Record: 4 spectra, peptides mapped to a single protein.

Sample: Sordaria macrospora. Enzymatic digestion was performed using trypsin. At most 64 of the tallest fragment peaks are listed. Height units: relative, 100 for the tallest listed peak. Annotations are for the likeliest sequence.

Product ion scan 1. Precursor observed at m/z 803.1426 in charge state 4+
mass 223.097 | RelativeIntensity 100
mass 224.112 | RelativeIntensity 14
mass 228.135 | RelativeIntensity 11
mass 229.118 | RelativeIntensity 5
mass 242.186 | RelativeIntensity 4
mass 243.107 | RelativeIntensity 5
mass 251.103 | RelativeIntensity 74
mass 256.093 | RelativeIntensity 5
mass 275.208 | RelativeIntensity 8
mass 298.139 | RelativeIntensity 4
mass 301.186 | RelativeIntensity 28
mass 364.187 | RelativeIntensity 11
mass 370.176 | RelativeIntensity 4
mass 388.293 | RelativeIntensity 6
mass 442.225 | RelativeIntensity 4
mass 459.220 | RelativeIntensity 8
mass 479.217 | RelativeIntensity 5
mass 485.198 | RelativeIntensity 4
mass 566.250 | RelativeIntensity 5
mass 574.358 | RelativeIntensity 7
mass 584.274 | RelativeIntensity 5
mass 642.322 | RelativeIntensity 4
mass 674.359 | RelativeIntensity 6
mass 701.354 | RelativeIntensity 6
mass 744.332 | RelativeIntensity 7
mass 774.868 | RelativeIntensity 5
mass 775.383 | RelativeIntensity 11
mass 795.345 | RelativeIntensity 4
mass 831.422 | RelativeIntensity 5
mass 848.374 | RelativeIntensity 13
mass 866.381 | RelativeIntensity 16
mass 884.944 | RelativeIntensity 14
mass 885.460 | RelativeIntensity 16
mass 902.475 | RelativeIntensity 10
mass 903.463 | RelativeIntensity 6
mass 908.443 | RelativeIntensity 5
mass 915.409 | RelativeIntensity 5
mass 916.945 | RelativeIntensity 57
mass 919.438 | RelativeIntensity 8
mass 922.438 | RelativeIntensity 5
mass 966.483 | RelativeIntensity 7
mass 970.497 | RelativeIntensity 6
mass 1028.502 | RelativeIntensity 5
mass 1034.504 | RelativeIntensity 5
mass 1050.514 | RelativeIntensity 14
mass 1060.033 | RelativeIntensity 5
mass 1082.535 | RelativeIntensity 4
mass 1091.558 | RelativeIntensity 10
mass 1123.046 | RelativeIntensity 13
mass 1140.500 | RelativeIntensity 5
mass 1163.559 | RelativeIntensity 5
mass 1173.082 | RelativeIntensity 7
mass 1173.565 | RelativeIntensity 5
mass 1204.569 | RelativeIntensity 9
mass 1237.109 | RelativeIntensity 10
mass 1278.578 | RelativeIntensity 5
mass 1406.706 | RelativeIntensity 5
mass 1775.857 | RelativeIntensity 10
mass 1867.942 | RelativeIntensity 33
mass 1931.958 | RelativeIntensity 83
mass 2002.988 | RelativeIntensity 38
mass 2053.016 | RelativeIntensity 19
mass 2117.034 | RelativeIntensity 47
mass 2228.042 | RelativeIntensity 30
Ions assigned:
ion	m/z
y2 +KK	275.21
y3 +L	388.29
y5 +GE	574.36
y13^2	701.35
y14^2 +M(ox)	774.87
y15^2 +I	831.42
y16 +N	1775.86
y17^2 +G	916.95
y18 +V	1931.96
y18^2	966.48
y19 +A	2002.99
y20 +N	2117.03
y21^2 +Q	1123.05
b2 +SY	251.10
b3 +I	364.19
b4 +D	479.22
b5 +S	566.25
b8 +ATG	795.35
b9 +A	866.38
b13	1278.58
y8-NH3	885.46
y17-CH4SO^2	884.94
y17-NH3^2	908.44
y20-NH3^2	1050.51
y21-NH3	2228.04
y22-H2O^2	1163.56
b9-H2O	848.37
int(VQ)	228.14
int(ID)	229.12
int(LK)	242.19
int(QN)	243.11
Likeliest peptide: SYIDSATGAVQNAVGNIM(ox)GNRGDQAEGELKK [99%]

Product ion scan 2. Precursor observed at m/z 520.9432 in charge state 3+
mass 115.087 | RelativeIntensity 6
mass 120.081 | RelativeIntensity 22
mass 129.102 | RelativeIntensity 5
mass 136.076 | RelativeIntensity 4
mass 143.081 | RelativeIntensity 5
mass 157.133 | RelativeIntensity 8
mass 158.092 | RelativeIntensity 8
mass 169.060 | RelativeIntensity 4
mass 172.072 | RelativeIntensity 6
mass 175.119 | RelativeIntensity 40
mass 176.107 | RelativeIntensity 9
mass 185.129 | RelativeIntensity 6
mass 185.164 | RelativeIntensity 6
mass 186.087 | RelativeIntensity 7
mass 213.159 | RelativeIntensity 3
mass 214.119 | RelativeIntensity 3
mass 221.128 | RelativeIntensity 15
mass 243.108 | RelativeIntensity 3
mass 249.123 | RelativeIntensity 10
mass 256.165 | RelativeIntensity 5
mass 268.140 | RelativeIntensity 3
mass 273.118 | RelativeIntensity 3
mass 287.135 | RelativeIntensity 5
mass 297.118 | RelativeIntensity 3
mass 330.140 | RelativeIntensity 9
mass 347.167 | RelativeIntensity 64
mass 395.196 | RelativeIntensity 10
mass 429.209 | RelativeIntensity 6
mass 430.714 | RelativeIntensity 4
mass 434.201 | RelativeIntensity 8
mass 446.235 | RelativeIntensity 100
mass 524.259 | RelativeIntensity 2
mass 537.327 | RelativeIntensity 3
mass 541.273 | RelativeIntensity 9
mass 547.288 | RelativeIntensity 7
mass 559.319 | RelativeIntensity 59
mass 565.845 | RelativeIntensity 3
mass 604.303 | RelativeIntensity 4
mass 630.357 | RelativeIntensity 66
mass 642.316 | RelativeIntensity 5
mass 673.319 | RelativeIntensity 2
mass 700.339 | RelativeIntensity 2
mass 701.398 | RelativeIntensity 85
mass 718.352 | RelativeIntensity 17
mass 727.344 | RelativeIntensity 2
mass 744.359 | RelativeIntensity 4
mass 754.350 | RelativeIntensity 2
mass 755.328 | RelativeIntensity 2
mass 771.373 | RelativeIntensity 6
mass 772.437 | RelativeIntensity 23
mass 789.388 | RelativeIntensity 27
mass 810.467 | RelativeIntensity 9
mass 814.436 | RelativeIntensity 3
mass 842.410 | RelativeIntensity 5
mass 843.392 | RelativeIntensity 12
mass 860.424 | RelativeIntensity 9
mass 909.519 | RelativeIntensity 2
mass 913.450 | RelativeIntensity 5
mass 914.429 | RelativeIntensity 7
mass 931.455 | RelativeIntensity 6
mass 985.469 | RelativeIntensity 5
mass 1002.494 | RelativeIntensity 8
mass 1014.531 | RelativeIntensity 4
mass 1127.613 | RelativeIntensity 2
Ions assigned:
ion	m/z
y1 +R	175.12
y3 +GD	347.17
y4 +V	446.24
y5 +L	559.32
y6 +A	630.36
y7 +A	701.40
y8 +A	772.44
y11 +GNA	1014.53
y12 +L	1127.61
b2 +FT	249.12
b4 +GQ	434.20
b5 +L	547.29
b6 +G	604.30
b7 +N	718.35
b8 +A	789.39
b9 +A	860.42
b10 +A	931.46
b11 +A	1002.49
y1-NH3	158.09
y2-NH3	273.12
y3-NH3	330.14
y4-NH3	429.21
b7-H2O	700.34
b8-H2O	771.37
b9-H2O	842.41
b9-NH3	843.39
b10-H2O	913.45
b10-NH3	914.43
b11-NH3	985.47
a2	221.13
int(AA-CO)	115.09
int(AA)	143.08
int(AL-CO)	157.13
int(GN)	172.07
int(AL)	185.13
int(LV-CO)	185.16
int(GQ)	186.09
int(LV)	213.16
int(AAA)	214.12
int(GNA)	243.11
int(AAL)	256.17
int(TGQ)	287.14
imm. F	120.08
Likeliest peptide: FTGQLGNAAAALVGDR [99%]

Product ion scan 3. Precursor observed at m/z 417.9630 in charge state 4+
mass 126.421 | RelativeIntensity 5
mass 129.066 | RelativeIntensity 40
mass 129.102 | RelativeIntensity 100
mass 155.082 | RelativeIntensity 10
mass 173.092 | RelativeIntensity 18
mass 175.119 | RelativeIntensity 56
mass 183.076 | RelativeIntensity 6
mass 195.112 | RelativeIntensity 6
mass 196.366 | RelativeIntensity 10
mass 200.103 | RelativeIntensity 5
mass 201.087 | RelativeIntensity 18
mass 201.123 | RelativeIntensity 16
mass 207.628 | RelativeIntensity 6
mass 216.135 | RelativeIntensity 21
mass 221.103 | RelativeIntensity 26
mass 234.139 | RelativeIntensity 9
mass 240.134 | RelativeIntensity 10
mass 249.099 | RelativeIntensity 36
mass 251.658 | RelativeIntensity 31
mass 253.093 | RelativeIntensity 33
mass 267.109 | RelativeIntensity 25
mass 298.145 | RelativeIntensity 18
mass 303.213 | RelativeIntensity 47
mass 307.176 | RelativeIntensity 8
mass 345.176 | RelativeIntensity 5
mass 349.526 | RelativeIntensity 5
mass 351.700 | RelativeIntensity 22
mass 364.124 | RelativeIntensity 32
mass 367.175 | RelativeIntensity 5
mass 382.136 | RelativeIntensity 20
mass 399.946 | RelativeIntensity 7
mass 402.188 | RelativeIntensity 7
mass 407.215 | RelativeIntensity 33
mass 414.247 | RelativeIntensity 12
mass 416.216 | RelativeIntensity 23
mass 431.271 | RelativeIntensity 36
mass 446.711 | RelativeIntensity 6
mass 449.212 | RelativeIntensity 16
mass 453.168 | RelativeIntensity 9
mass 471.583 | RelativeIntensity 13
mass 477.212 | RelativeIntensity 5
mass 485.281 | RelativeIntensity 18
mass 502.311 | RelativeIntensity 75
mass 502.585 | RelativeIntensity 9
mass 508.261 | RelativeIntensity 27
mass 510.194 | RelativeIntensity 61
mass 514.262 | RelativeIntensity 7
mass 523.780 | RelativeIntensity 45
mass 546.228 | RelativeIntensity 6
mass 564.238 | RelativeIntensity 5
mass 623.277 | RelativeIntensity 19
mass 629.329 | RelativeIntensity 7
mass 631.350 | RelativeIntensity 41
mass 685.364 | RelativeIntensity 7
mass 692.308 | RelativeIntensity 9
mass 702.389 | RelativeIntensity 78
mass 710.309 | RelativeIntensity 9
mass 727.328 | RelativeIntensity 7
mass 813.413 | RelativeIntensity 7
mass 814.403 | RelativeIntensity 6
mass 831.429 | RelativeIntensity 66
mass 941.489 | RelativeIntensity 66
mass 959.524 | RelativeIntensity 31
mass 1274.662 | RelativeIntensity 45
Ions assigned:
ion	m/z
y1 +R	175.12
y2 +K	303.21
y3 +Q	431.27
y4 +A	502.31
y4^2	251.66
y5 +E	631.35
y6 +A	702.39
y6^2	351.70
y7 +E	831.43
y7^2	416.22
y8 +K	959.52
y9^2 +S	523.78
y9^3	349.53
y11 +DI	1274.66
y13^3 +EH	514.26
b2 +GA	129.07
b5 +EHD	510.19
b6 +I	623.28
b7 +S	710.31
y3-NH3	414.25
y3-NH3^2	207.63
y4-NH3	485.28
y5-H2O^2	307.18
y6-NH3	685.36
y7-H2O	813.41
y7-NH3	814.40
y7-H2O^2	407.22
y11-NH3^2	629.33
int(AE-CO)	173.09
int(AE-H2O)	183.08
int(AQ)	200.10
int(AE)	201.09
int(IS)	201.12
int(SK)	216.14
int(EH-H2O)	249.10
int(HD)	253.09
int(EH)	267.11
int(SKE)	345.18
int(EHD-H2O)	364.12
int(EHD)	382.14
Likeliest peptide: GAEHDISKEAEAQKR [99%]

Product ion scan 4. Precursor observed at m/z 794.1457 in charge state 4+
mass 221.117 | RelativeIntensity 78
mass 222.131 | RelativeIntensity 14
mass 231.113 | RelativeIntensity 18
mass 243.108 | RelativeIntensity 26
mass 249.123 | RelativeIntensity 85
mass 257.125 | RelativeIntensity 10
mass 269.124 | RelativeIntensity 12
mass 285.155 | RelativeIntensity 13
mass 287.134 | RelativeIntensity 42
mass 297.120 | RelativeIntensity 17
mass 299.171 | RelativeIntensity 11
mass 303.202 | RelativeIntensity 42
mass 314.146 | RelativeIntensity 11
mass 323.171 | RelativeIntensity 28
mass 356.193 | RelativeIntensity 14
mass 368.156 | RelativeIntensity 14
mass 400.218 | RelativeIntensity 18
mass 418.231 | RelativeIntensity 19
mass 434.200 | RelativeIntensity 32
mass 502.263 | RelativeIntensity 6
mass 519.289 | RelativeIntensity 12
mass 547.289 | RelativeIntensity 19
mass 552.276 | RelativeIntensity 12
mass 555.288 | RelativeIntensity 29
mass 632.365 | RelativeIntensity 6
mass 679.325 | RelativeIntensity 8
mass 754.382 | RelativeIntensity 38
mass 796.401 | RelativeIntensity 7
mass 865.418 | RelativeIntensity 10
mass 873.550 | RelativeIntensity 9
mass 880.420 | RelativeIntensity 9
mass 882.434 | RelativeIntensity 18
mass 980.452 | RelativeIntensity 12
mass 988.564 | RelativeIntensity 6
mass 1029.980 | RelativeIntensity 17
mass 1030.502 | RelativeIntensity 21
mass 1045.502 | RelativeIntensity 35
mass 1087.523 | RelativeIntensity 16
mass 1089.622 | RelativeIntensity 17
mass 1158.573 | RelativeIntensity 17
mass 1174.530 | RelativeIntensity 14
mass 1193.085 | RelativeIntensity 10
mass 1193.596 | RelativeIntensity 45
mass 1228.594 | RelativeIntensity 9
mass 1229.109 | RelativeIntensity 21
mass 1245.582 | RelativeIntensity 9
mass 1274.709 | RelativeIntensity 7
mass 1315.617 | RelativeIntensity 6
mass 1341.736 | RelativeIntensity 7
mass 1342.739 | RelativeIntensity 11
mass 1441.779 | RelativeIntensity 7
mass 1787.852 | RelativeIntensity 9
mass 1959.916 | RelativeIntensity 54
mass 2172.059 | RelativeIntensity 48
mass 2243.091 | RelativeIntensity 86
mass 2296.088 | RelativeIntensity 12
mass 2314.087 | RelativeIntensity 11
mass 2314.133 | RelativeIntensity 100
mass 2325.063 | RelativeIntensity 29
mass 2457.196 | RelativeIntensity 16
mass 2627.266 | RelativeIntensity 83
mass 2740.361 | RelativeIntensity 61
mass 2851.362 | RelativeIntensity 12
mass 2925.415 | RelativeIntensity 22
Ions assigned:
ion	m/z
y3 +VGK	303.20
y4 +D	418.23
y5 +H	555.29
y7 +AQ	754.38
y8 +Q	882.43
y9 +Y	1045.50
y10 +E	1174.53
y11 +A	1245.58
y15	1787.85
y17 +GD	1959.92
y17^2	980.45
y18^2 +V	1029.98
y19 +L	2172.06
y20 +A	2243.09
y21 +A	2314.13
y22^2 +A	1193.09
y23^2 +A	1228.59
y25 +GN	2627.27
y26 +L	2740.36
y28 +GQ	2925.42
b2 +FT	249.12
b4 +GQ	434.20
b5 +L	547.29
y4-H2O	400.22
y8-NH3	865.42
y21-H2O	2296.09
y27-NH3	2851.36
b2-H2O	231.11
a5	519.29
int(GNA)	243.11
int(NAA)	257.13
int(TGQ-H2O)	269.12
int(LGN)	285.16
int(TGQ)	287.13
int(GQL)	299.17
int(GNAA)	314.15
int(GQLG)	356.19
Likeliest peptide: FTGQLGNAAAALVGDREKEAEYQAQHDVGK [99%]

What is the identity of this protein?
CsbD-like domain-containing protein (SMACR_07519, A0A8S8ZYG0).

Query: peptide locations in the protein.
SYIDSATGAVQNAVGNIMGNRGDQAEGELKK (11-41), FTGQLGNAAAALVGDR (131-146), FTGQLGNAAAALVGDREKEAEYQAQHDVGK (131-160), GAEHDISKEAEAQKR (165-179).

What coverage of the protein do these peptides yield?
The sequence coverage is 76 of 183 residues, equal to 42%.